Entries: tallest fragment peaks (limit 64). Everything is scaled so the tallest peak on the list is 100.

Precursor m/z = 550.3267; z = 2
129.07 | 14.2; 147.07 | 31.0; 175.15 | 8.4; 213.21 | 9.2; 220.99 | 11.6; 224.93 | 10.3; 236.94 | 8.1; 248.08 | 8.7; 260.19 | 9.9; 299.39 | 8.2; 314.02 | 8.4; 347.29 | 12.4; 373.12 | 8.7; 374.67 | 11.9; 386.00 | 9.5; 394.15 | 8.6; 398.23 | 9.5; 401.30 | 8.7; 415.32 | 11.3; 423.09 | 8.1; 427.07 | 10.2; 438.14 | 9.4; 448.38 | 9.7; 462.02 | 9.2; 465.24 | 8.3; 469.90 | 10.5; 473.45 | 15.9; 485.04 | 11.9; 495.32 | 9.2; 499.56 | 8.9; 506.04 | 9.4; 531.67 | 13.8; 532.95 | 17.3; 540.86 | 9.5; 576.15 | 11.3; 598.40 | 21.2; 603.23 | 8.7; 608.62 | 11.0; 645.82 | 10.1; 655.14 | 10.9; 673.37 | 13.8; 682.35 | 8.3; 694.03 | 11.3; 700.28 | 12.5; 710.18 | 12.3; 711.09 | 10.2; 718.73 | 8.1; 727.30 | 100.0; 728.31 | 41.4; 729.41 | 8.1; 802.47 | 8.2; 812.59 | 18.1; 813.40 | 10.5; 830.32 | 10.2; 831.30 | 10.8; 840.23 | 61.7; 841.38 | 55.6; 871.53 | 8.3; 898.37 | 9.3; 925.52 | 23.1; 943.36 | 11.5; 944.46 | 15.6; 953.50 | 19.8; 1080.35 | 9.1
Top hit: K[Acetyl]KGELNQLK, good, 85%; else KK[Acetyl]GELNQLK, speculative, 10%
Calculated mass: 1098.6397 Da
Precursor mass error: -0.8 ppm
Bonds covered: 5 of 8
Measured neutral mass: 1098.639 Da
Residues whose order the peaks leave open: G3-L5, N6-Q7
Matched peaks (top candidate):
| m/z | ion |
|---|---|
| 147.07 | y1 |
| 260.19 | y2 |
| 401.30 | y7 2+ |
| 465.24 | y8 2+ |
| 598.40 | b5 |
| 840.23 | b7 |
| 953.50 | b8 |
| 129.07 | y1-H2O |
| 727.30 | y6-NH3 |
| 728.31 | y6-NH3 isotope |

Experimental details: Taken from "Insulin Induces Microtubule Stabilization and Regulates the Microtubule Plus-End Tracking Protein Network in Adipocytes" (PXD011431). Organisms in this study: Rattus norvegicus and Mus musculus. The fragment scans are low resolution (about ±0.5 m/z).